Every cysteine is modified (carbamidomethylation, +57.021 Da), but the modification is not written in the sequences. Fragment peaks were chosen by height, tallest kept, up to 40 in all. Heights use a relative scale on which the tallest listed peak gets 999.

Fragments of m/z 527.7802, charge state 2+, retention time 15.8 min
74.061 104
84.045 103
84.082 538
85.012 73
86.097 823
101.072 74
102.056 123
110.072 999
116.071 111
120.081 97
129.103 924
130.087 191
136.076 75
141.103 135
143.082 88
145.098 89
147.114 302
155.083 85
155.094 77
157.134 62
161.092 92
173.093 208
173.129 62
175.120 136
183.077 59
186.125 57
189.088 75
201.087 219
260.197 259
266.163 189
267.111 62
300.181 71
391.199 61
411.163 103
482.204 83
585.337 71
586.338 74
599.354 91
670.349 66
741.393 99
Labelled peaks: y1 +K (147.114); y2 +I (260.197); y6 (670.349); y7 +A (741.393); b2 +EA (201.087); y1-H2O (129.103); y1-NH3 (130.087); b2-H2O (183.077); a1 (102.056); a2 (173.093); internal-GHTD (411.163); T immonium (74.061); E-H2O immonium (84.045); K-NH3 immonium (84.082); L/I immonium (86.097); H immonium (110.072)
Putative peptide: EALAGHTDIK
Confidence in the match: 99%
Theoretical neutral mass: 1053.5455 Da | Explained intensity: 71% | Backbone bonds with an ion: 5 of 9 | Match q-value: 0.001 | Order not shown by the fragments: E1-A2, G5-D8

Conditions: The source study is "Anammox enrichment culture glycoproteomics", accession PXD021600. Organisms in this study: Candidatus Kuenenia stuttgartensis and Candidatus Brocadia sapporoensis. Experimental condition: material: enrichment culture biomass. Digestion of the proteins employed trypsin. MS instrument: Q Exactive | fragmentation: HCD.